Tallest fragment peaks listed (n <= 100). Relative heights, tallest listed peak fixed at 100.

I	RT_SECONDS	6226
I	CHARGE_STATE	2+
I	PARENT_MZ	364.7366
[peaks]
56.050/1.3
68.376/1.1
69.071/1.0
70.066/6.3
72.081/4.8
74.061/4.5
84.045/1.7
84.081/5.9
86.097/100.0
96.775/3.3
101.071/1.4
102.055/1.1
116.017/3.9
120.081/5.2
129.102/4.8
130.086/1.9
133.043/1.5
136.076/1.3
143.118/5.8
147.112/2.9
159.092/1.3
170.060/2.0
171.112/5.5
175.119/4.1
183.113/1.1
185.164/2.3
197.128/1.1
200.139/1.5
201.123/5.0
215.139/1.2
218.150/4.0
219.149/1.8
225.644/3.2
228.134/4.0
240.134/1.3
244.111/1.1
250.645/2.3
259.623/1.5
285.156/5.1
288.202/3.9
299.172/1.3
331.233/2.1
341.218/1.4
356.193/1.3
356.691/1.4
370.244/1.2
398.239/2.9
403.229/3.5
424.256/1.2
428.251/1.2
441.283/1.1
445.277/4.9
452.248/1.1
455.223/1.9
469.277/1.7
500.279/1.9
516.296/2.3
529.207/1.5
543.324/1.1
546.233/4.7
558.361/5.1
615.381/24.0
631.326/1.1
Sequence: LGINLAK (98%)
Formula: C33H61N9O9; Backbone bonds with an ion: 6 of 6; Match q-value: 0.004; Measured neutral mass: 727.459 Da; Order not shown by the fragments: none
Marked peaks:
m/z 86.097: L/I immonium
m/z 615.381: y6
m/z 84.081: K-NH3 immonium
m/z 143.118: a2
m/z 171.112: b2
m/z 558.361: y5
m/z 285.156: internal GIN
m/z 201.123: y2-NH3
m/z 445.277: y4
m/z 129.102: y1-H2O
m/z 218.150: y2
m/z 228.134: internal IN
m/z 398.239: b4
m/z 147.112: y1
m/z 331.233: y3
m/z 130.086: y1-NH3
m/z 200.139: y2-H2O
m/z 341.218: internal INL
m/z 299.172: internal NLA
m/z 370.244: a4
m/z 428.251: y4-NH3

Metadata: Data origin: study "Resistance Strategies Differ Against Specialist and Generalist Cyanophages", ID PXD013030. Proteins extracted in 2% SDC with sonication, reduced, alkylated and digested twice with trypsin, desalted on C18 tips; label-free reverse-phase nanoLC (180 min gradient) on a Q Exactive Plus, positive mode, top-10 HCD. Recorded for this sample: organism: Synechococcus; treatment: cyanophage infection. Enzymatic digestion was performed using trypsin. Fragmentation was carried out by HCD.